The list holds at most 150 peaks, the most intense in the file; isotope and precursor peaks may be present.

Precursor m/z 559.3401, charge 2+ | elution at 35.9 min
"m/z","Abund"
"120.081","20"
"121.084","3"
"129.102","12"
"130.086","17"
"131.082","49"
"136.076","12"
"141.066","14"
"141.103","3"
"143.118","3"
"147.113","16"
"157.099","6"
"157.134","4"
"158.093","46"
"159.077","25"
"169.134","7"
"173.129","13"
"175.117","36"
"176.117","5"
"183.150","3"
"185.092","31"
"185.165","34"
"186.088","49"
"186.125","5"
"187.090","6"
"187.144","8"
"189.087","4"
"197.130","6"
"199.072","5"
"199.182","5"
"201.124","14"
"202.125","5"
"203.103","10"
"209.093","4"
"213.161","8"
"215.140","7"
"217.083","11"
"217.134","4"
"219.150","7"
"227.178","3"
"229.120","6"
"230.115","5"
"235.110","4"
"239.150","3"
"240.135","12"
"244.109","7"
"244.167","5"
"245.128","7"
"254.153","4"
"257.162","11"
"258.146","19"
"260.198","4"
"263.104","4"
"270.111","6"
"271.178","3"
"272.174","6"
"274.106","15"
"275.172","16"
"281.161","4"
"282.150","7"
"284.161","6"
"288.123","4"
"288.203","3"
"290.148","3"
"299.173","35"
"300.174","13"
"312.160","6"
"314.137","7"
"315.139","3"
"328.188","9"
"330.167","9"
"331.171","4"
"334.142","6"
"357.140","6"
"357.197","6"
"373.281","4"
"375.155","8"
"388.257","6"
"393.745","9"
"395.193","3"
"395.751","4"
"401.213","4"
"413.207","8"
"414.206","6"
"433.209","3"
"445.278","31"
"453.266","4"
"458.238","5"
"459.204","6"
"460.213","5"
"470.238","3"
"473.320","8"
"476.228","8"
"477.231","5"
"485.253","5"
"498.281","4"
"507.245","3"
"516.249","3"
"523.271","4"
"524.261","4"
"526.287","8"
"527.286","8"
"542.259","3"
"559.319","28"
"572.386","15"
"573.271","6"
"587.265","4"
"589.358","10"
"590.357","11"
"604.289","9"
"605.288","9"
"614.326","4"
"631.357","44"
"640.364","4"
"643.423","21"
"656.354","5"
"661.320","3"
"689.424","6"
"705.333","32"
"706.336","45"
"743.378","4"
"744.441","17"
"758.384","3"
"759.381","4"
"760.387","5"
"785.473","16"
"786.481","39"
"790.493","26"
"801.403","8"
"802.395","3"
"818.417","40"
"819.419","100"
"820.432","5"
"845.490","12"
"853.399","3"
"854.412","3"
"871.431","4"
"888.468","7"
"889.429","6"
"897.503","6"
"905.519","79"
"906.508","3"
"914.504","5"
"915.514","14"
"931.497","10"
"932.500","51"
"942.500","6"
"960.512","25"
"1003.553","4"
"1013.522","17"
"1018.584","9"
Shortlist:
  VIDFAVK[Carbamidomethyl]IR (prob. 70%)
  something else (prob. 30%)
Measured neutral mass: 1116.666 Da
Annotation: y(1) at 175.117; y(2) at 288.203; y(3) at 473.320; y(4) at 572.386; y(5) at 643.423; y(6) at 790.493; y(6)(2+) at 395.751; y(7) at 905.519; y(7)(2+) at 453.266; b(2) at 213.161; b(3) at 328.188; y(1)-17 at 158.093; y(2)-17 at 271.178; a(2) at 185.165; internal DFA at 334.142; internal DFAV at 433.209; imm(F) at 120.081; imm(F)+i at 121.084

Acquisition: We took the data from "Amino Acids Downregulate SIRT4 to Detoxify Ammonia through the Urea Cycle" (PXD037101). The biological source of the sample is Mus musculus. Proteolysis: trypsin. Instrument and fragmentation method: Orbitrap Fusion Lumos, HCD.